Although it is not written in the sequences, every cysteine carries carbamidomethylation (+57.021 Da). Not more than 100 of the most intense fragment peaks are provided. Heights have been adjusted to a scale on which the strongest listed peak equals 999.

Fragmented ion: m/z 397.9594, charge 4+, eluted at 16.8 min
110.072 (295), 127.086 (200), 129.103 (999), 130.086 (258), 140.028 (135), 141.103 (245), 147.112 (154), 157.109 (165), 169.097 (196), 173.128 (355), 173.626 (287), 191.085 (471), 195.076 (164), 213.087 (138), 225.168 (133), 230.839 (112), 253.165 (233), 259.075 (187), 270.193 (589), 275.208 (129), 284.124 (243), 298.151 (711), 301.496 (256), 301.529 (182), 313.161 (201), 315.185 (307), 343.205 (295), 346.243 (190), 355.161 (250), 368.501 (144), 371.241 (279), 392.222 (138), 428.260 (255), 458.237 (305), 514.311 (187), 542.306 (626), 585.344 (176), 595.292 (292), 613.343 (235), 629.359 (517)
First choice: RLTGNAEM[Oxidation]APADAKK
Estimated probability: 99%
Elemental formula: C65H113N21O23S | Calculated monoisotopic mass: 1587.8039 Da | Share of listed intensity explained: 54% | Bonds covered: 9 of 14 | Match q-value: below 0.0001 | From protein: Large ribosomal subunit protein bL35 (rpmI, A0ABY6I2H5) | Position in protein: 43-57 | Species: Streptomyces peucetius
Fragment ions:
mz,ion
127.09,b2-NH3++
129.10,y1-H2O
130.09,y1-NH3
147.11,y1
173.63,y3++
253.17,b2-NH3
270.19,b2
275.21,y2
284.12,int PAD
315.19,y6++
346.24,y3
355.16,int APAD
371.24,b3
428.26,b4
514.31,a5
542.31,b5
585.34,a6
613.34,b6
629.36,y6

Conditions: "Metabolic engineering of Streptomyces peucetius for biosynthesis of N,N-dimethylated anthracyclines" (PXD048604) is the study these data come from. Sampled organism(s): Streptomyces peucetius subsp. caesius. Digestion: trypsin. Recorded with HCD fragmentation (instrument: Q Exactive HF).